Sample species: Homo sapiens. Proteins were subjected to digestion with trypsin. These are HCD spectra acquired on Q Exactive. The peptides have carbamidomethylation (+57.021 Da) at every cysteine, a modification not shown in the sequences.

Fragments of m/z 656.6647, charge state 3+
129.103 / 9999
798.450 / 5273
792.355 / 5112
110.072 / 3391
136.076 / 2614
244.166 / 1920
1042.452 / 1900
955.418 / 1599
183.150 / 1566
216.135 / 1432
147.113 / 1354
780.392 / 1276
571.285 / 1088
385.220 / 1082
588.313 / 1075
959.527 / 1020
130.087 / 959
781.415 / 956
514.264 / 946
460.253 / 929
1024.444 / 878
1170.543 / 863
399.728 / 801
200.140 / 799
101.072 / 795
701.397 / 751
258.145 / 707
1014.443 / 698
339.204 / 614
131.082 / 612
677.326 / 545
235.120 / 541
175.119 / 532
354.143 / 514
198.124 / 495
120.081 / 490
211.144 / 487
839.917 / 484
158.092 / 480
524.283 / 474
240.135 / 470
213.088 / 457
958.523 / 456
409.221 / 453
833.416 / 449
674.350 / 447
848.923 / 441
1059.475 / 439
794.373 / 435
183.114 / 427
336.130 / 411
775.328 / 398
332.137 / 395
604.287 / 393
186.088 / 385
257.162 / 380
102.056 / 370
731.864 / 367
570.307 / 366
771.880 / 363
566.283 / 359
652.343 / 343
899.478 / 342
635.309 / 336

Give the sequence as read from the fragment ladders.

The uncharged mass of the precursor at m/z 656.6647 (3+) is 1966.972 Da.

Reading from the C-terminal end, the y series starts at water plus a proton (19.018):
y1 147.113: +128.095 = K
y? 460.253: +313.140 = an unread stretch
y? 588.313: +128.060 = Q
y? 701.397: +113.084 = L/I
y? 798.450: +97.053 = P
Last y ion to MH+: 1169.53 = an unread stretch

b ladder (N-terminus first), start = proton (1.007):
b? 385.220: +384.213 = an unread stretch
b? 514.264: +129.044 = E
b? 677.326: +163.062 = Y
b? 792.355: +115.029 = D
b? 955.418: +163.063 = Y
b? 1042.452: +87.034 = S
b? 1170.543: +128.091 = K

Together the steps give <384.213>EYDYSKPLQ<313.140>K, with each open stretch written as its mass. Leu and Ile weigh the same, so both are written L.

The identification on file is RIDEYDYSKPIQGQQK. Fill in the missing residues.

RID weighs 384.212, for the gap of 384.213.
GQQ weighs 313.139, for the gap of 313.140.
Whole peptide: calculated 1966.975 Da, measured 1966.972.

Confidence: secure
What each peak is:
mz,ion
147.113,y1
460.253,y4
588.313,y5
701.397,y6
798.450,y7
399.728,y7++
385.220,b3
514.264,b4
677.326,b5
792.355,b6
955.418,b7
1042.452,b8
1170.543,b9
129.103,y1-H2O
130.087,y1-NH3
257.162,y2-H2O
258.145,y2-NH3
571.285,y5-NH3
775.328,b6-NH3
1024.444,b8-H2O
158.092,QG-CO internal
183.150,PI-CO internal
186.088,QG internal
198.124,SK-H2O internal
211.144,PI internal
216.135,SK internal
339.204,PIQ internal
524.283,PIQGQ internal
652.343,PIQGQQ internal
101.072,Imm-Q
102.056,Imm-E
136.076,Imm-Y